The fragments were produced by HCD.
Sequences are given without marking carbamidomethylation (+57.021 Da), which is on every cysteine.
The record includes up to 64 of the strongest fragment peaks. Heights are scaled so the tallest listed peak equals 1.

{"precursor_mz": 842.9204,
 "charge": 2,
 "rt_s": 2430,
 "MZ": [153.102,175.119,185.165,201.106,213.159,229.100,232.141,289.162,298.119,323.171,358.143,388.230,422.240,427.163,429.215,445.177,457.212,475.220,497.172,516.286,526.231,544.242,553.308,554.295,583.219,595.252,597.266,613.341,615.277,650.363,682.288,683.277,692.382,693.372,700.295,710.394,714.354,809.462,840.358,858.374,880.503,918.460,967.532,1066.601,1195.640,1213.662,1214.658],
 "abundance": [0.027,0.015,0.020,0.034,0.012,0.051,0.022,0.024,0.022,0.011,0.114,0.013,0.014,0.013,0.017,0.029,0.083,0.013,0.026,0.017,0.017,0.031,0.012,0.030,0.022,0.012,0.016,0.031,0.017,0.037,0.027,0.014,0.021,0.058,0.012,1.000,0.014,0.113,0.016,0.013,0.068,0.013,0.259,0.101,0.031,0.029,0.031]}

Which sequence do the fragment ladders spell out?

Precursor m/z 842.9204 at 2+ works out to 1683.826 Da neutral mass.

Series: y; read from: C-terminus; start: water plus a proton (19.018):
y1 175.119: +156.101 = R
y2 232.141: +57.022 = G
y3 289.162: +57.021 = G
y4 388.230: +99.068 = V
y5 516.286: +128.056 = Q
y6 613.341: +97.055 = P
y7 710.394: +97.053 = P
y8 809.462: +99.068 = V
y9 880.503: +71.041 = A
y10 967.532: +87.029 = S
y11 1066.601: +99.069 = V
y12 1195.640: +129.039 = E
MH+ - last y ion: 489.19 = an open gap

These singly charged ions give only part of the sequence: [gap 489.19]EVSAVPPQVGGR.

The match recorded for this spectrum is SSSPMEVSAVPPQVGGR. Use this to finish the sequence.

SSSPM accounts for the 489.19 gap (calc. 489.189).
Its calculated mass is 1683.825 Da, and the precursor gives 1683.826.

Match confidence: confident
Assignments: 175.119 y1 | 201.106 internal PM-CO | 229.100 internal PM | 232.141 y2 | 289.162 y3 | 323.171 internal PPQ | 358.143 internal PME | 388.230 y4 | 422.240 internal VPPQ | 445.177 internal SPME | 457.212 internal PMEV | 516.286 y5 | 544.242 internal PMEVS | 613.341 y6 | 615.277 internal PMEVSA | 693.372 y7-NH3 | 700.295 b7-H2O | 710.394 y7 | 809.462 y8 | 858.374 b9-H2O | 880.503 y9 | 967.532 y10 | 1066.601 y11 | 1195.640 y12